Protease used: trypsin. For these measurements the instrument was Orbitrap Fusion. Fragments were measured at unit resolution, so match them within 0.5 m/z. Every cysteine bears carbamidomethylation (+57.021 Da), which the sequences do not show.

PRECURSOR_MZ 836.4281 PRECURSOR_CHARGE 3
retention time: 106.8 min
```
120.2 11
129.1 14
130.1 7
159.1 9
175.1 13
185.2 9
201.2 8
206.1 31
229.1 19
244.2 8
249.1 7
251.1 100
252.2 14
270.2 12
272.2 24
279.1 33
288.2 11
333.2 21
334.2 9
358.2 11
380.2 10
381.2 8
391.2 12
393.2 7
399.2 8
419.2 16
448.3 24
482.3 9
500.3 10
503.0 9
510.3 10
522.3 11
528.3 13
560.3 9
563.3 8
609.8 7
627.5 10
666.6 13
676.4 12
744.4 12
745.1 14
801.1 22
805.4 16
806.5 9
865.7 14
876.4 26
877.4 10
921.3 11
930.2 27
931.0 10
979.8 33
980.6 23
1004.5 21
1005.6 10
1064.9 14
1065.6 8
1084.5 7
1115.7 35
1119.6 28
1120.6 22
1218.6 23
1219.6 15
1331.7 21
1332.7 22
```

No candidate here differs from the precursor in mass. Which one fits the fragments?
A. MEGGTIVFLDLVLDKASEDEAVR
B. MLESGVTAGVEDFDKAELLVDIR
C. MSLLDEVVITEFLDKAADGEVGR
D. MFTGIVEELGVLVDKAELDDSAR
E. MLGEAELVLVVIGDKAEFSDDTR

D, i.e. MFTGIVEELGVLVDKAELDDSAR. Match counts for b and y ions: 9 for A, 2 for B, 2 for C, 23 for D and 3 for E.

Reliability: 99%
Assignments: 251.1 a2; 279.1 b2; 979.8 y18^2; 1119.6 y10; 930.2 y17^2; 876.4 y8; 448.3 y4; 1218.6 y11; 1120.6 y10+i; 1332.7 y12+i; 801.1 y15^2; 333.2 y3; 1331.7 y12; 1004.5 y9; 229.1 y2-NH3; 419.2 b4-H2O; 805.4 y7; 1219.6 y11+i; 865.7 y16^2; 1064.9 y20^2; 175.1 y1; 666.6 y12^2; 744.4 y14^2; 676.4 y6; 120.2 immonium F; 522.3 a5; 877.4 y8+i; 1005.6 y9+i; 380.2 b3; 503.0 y9^2; 806.5 y7+i; 560.3 y10^2; 563.3 y5; 609.8 y11^2